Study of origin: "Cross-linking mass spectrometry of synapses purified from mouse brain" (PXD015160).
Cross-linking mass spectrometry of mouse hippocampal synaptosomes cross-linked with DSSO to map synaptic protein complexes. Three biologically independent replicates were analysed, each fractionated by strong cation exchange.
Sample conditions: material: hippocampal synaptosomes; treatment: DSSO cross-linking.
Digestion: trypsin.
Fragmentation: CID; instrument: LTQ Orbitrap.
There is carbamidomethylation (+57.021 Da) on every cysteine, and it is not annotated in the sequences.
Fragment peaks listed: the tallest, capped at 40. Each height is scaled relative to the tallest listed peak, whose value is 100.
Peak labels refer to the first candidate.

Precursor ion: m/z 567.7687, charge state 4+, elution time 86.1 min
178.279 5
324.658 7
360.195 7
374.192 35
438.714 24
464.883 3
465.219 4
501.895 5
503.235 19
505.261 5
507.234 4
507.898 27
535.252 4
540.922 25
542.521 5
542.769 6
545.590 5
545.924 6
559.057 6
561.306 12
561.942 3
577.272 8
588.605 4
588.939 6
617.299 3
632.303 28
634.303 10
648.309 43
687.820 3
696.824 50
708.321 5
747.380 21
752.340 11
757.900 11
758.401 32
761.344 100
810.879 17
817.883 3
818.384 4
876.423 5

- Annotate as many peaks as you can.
  y4 = 505.261; y5 = 634.303; y10^2+ = 632.303; y13^2+ = 810.879; y13^3+ = 540.922; b5 = 577.272; b6 = 648.309; b6^2+ = 324.658; b7 = 747.380; b7^2+ = 374.192; b8 = 876.423; b8^2+ = 438.714; b9^2+ = 503.235; b12^2+ = 696.824; b12^3+ = 464.883; b13^2+ = 761.344; b13^3+ = 507.898; b14^2+ = 817.883; b14^3+ = 545.590; b15^3+ = 588.605; b12-18^2+ = 687.820; b13-18^2+ = 752.340; b12^3+ isotope = 465.219; b14^3+ isotope = 545.924; b15^3+ isotope = 588.939; b14^2+ isotope = 818.384

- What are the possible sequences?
  DRFSAAVEECRAELEQETK (99%)

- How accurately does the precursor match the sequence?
  We calculate m/z 567.7695, so the error is -1.4 ppm.

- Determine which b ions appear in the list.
  b5, b6, b7, b8, b9, b12, b13, b14 and b15.

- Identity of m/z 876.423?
  m/z 876.423 is b8: the first 8 residues (DRFSAAVE), charge 1+.